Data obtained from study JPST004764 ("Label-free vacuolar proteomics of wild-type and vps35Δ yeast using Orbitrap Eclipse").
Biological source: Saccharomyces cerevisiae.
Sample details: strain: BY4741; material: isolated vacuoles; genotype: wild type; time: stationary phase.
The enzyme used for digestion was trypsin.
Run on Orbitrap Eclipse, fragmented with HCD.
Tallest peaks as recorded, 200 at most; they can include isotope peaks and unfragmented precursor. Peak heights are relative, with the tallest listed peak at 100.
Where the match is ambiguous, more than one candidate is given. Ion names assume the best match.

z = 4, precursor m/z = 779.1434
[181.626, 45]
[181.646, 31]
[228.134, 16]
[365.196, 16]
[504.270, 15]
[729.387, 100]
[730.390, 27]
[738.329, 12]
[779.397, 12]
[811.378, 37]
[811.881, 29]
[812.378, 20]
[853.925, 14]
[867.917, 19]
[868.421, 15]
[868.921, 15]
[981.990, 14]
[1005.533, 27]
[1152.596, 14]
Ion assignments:
* 504.270 = y4
* 729.387 = y6
* 365.196 = y6++
* 1005.533 = y8
* 1152.596 = y9
* 811.378 = b14++
* 867.917 = b15++
* 228.134 = internal VQ
* 730.390 = y6 isotope
* 811.881 = b14++ isotope
* 812.378 = b14++ 2nd isotope
* 868.421 = b15++ isotope
* 868.921 = b15++ 2nd isotope
Peptide: (+42.01)-AEKEEAIFRSAEM(+15.99)ALVQFYIPQEISR
ID confidence: 0.60
Alternatives: -
Observed mass: 3112.544 Da